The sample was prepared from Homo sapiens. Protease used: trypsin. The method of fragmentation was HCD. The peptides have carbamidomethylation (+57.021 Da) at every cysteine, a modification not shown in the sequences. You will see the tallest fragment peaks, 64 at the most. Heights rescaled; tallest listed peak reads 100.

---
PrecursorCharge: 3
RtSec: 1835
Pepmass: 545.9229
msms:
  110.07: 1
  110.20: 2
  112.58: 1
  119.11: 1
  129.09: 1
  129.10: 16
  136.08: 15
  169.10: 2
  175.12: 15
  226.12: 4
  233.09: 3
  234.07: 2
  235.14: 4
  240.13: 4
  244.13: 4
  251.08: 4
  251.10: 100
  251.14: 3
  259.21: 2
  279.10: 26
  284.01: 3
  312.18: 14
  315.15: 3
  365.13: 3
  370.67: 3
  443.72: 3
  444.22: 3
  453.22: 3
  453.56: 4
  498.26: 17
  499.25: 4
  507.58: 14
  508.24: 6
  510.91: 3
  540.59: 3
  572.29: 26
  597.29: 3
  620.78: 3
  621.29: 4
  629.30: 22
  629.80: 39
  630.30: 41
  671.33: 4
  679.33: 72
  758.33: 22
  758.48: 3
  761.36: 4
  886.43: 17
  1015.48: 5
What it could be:
1. DYVDKEKEMWHR (0.99)
Modifications: none
Calculated monoisotopic mass: 1634.7511 Da
Mass error: -2.6 ppm
Matched intensity: 84%
Backbone bonds with an ion: 11 of 11
Species: Homo sapiens
Measured neutral mass: 1634.747 Da
Stretches of unproven order: none
Peaks accounted for:
110.07 → imm(H)
136.08 → imm(Y)
175.12 → y1+
244.13 → int DK
251.10 → a2+
279.10 → b2+
312.18 → y2+
315.15 → y4++
370.67 → y5-H2O++
443.72 → y6++
444.22 → y6++ isotope
498.26 → y3+
507.58 → y11+++
508.24 → y7++
572.29 → y8++
621.29 → b5+
629.30 → y4+
629.80 → y9++
630.30 → y9++ isotope
679.33 → y10++
758.33 → y5+
886.43 → y6+
1015.48 → y7+